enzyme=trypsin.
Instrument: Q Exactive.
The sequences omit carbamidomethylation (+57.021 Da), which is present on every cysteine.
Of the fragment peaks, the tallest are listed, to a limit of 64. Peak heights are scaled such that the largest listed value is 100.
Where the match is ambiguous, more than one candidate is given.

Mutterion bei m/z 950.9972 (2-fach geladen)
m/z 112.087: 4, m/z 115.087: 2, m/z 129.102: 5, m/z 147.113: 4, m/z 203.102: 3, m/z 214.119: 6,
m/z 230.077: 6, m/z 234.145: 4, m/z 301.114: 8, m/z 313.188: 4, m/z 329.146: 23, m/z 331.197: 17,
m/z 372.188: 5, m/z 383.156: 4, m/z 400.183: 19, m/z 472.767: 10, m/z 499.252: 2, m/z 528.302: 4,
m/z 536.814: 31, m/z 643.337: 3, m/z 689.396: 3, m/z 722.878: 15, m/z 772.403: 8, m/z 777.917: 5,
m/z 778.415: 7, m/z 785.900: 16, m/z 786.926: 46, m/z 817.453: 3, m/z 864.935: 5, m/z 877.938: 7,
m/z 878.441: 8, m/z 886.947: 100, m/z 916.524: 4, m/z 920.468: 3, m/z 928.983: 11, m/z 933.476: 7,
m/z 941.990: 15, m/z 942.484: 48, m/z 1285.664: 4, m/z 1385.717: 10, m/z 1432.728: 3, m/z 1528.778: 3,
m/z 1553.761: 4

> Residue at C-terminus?
The residue is lysine (K).

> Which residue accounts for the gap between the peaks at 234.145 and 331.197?
The residue mass of proline (P) is 97.053, which matches the gap of 97.052.

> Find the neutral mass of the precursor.
M = (m/z − 1.00728) × 2 = 1899.980 Da.

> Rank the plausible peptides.
VNDAVTNDRVQTTRPSK
Confidence in the match: confident

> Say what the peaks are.
112.087 = imm R-NH3, 129.102 = y1-H2O+, 147.113 = y1+, 203.102 = int TT, 214.119 = b2+, 230.077 = int ND, 234.145 = y2+, 301.114 = int NDA, 313.188 = y3-H2O+, 329.146 = b3+, 331.197 = y3+, 372.188 = a4+, 383.156 = b4-NH3+, 400.183 = b4+, 499.252 = b5+, 528.302 = y9-NH3++, 536.814 = y9++, 689.396 = y6+, 777.917 = y14-H2O++, 778.415 = y14-NH3++, 785.900 = b14++, 786.926 = y14++, 817.453 = y7+, 877.938 = b16++, 878.441 = b16++ isotope, 916.524 = y8+, 941.990 = parent-H2O++, 942.484 = parent-NH3++, 1385.717 = y12-NH3+, 1553.761 = b14-NH3+

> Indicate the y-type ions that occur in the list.
y1, y2, y3, y6, y7, y8, y9 and y14.

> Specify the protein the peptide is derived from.
Ig-like domain-containing protein (A0A9L0RUW3), residues 58 to 74 (other genes whose proteins hold it: 1).